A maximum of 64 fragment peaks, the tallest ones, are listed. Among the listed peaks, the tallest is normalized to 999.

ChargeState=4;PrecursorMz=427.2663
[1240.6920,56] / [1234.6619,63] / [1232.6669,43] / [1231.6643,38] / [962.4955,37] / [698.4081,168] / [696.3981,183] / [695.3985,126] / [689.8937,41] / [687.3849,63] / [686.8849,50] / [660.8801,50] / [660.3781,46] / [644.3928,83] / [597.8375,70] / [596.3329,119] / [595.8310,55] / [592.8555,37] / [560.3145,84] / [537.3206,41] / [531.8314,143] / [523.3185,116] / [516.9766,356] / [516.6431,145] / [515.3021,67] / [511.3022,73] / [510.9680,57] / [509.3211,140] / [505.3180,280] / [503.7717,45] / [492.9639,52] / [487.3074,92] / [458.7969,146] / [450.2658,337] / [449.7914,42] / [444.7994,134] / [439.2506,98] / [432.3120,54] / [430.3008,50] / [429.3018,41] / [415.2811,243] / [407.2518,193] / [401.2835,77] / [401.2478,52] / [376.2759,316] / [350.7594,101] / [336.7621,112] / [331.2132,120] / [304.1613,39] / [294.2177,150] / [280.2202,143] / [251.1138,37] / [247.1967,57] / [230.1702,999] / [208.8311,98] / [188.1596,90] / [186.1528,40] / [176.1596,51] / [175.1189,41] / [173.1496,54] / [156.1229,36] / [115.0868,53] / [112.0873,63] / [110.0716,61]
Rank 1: (tmt)-K(tmt)IESEREK(tmt)
Estimated confidence: 99%
Close rivals: nothing close
Mods: a TMT 6/10/11-plex tag on the N-terminus, a TMT 6/10/11-plex tag on K1 and a TMT 6/10/11-plex tag on K8
Error: +1.1 ppm
Explained intensity: 43%
Bonds covered: 7 of 7
Protein's organism: Homo sapiens
Measured neutral mass: 1705.036 Da
Ions assigned: 112.0873 is imm. R-17, 230.1702 is cleaved tag, 294.2177 is b_1^2, 331.2132 is y_3^2, 350.7594 is b_2^2, 376.2759 is y_1, 401.2478 is b_6^3, 415.2811 is b_3^2, 439.2506 is y_5^2, 449.7914 is b_4-18^2, 458.7969 is b_4^2, 487.3074 is y_2-18, 503.7717 is y_6^2, 505.3180 is y_2, 523.3185 is b_5^2, 560.3145 is y_7^2, 592.8555 is b_6-17^2, 644.3928 is y_3-17

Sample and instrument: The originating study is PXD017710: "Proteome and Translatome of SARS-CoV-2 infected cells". Taxonomy: Homo sapiens. For digestion, trypsin was used. Setup: Q Exactive HF, HCD.